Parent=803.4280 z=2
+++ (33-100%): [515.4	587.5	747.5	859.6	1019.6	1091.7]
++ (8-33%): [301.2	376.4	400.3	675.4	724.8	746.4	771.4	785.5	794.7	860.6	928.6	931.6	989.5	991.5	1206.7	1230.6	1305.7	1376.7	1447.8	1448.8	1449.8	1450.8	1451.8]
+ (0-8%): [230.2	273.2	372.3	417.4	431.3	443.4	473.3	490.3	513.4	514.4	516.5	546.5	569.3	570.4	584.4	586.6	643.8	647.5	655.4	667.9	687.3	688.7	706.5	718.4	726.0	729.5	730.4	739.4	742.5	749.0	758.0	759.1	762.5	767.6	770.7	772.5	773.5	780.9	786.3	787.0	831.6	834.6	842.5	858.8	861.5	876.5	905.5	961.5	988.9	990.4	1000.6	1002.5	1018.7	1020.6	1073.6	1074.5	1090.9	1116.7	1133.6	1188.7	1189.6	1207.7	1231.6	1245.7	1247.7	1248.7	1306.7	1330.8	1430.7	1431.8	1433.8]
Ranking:
* [+229.1629]-AVDC[+57.0215]ALC[+57.0215]PNK[+229.1629] (secure, 99%)
Elemental formula: C62[13C]8H118N16[15N]2O20S2 | Cleavages seen: 9 of 9 | Source protein: Peregrin (BRPF1, P55201) | Residues: 327-336 | Species: Homo sapiens
Matched peaks:
  273.2 a1
  301.2 b1
  376.4 y1
  400.3 b2
  473.3 y2-NH3
  490.3 y2
  515.4 b3
  516.5 b3 M+1
  587.5 y3
  647.5 a4
  675.4 b4
  718.4 a5
  729.5 y4-H2O
  730.4 y4-NH3
  746.4 b5
  747.5 y4
  794.7 prec-H2O++
  831.6 a6
  859.6 b6
  860.6 y5
  861.5 y5 M+1
  931.6 y6
  991.5 a7
  1002.5 b7-NH3
  1019.6 b7
  1020.6 b7 M+1
  1074.5 y7-NH3
  1091.7 y7
  1116.7 b8
  1206.7 y8
  1207.7 y8 M+1
  1230.6 b9
  1231.6 b9 M+1
  1305.7 y9
  1306.7 y9 M+1

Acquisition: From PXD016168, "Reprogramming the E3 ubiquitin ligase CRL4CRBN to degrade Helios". Organism: Homo sapiens. The sample: run type: fraction series; strain: Jurkat; material: cells; health: T-cell acute lymphoblastic leukemia cell line; time: 4 hours; tmt channels: vehicle (DMSO) x3, ALV1 1 µM, ALV2 1 µM; fraction: 22. The digestion used trypsin. Instrument: Orbitrap Fusion Lumos; fragmentation: CID. Expect fragment mass errors of up to 0.5 m/z.